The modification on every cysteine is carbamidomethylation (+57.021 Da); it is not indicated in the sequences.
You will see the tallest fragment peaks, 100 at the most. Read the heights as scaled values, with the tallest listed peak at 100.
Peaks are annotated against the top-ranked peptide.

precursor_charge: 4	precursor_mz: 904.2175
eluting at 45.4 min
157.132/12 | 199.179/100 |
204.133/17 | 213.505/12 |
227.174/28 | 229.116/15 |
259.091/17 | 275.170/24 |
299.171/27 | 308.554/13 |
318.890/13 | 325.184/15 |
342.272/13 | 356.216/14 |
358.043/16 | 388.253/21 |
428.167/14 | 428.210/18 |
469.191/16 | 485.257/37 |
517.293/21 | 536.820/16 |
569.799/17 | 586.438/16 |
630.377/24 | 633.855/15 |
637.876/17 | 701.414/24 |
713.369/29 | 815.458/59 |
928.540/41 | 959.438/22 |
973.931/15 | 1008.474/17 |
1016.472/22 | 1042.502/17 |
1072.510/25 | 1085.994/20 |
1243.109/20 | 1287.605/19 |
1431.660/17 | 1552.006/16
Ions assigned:
199.179 a2
815.458 y8
928.540 y9
485.257 b4
713.369 b6
227.174 b2
299.171 INA internal
1072.510 b19^2
701.414 y7
630.377 y6
275.170 y3
388.253 y4
517.293 y5
428.210 NALE internal
259.091 EE internal
204.133 y2
229.116 LD internal
356.216 b3
Likeliest peptide: LIEELDIPVM[Oxidation]HDDQHGTAIISSAALINALELAGK (prob. 90%)
PTMs: oxidation on M10; Formula: C158H261N41O53S; Calculated monoisotopic mass: 3612.8709 Da; Matched intensity: 58%; From protein: Malate dehydrogenase (Oxaloacetate-decarboxylating) (NADP(+))., Phosphate acetyltransferase (Fjoh_1651, A5FJD9); Precursor neutral mass: 3612.841 Da; Order taken from the database: L5-D6, I7-I19, I20-L25, G33-K34

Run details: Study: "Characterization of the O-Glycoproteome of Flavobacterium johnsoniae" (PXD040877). Origin (species): Flavobacterium johnsoniae UW101. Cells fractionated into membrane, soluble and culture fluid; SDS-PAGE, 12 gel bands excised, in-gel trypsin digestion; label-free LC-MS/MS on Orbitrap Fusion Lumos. Sample conditions: strain: UW101; material: soluble fraction; extract: SDS-PAGE gel bands, trypsin digest. Proteins were digested with trypsin. Note that the instrument was Orbitrap Fusion Lumos.